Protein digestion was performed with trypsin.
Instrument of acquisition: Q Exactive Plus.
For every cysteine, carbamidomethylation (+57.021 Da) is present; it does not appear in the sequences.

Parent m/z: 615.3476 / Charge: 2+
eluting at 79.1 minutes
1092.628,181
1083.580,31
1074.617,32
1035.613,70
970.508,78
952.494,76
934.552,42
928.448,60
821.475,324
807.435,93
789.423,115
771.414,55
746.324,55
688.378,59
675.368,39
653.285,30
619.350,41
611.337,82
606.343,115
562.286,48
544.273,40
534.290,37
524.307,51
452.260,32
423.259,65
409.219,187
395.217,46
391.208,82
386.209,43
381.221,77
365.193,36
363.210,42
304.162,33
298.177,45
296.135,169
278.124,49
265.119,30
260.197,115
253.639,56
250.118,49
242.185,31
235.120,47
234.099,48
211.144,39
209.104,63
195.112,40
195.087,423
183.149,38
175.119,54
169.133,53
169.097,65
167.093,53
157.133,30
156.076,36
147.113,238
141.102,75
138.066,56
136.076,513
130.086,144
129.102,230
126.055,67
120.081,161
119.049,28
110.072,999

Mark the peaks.
147.113 -> y1, 260.197 -> y2, 423.259 -> y3, 524.307 -> y4, 611.337 -> y5, 821.475 -> y7, 934.552 -> y8, 1035.613 -> y9, 1092.628 -> y10, 195.087 -> b2, 296.135 -> b3, 409.219 -> b4, 253.639 -> b5(2+), 619.350 -> b6, 807.435 -> b8, 1083.580 -> b10, 129.102 -> y1-H2O, 130.086 -> y1-NH3, 242.185 -> y2-H2O, 1074.617 -> y10-H2O, 278.124 -> b3-H2O, 391.208 -> b4-H2O, 688.378 -> b7-H2O, 789.423 -> b8-H2O, 395.217 -> b8-H2O(2+), 952.494 -> b9-H2O, 167.093 -> a2, 381.221 -> a4, 606.343 -> p-H2O(2+), 183.149 -> internal IP-CO, 211.144 -> internal IP, 265.119 -> internal TY, 298.177 -> internal PLS, 562.286 -> internal PLSTY, 675.368 -> internal PLSTYL, 110.072 -> imm. H, 136.076 -> imm. Y

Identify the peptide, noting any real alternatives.
HGTIPLSTYLK
Certainty: secure

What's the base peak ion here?
At m/z 110.072 the ion is imm. H, which denotes the immonium ion of histidine.

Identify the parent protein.
Large ribosomal subunit protein eL21 (AaeL_AAEL007715, Q0IEY4), residues 22 to 32.

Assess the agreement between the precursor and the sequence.
Taking 615.3481 as the calculated m/z, the error equals -0.8 ppm.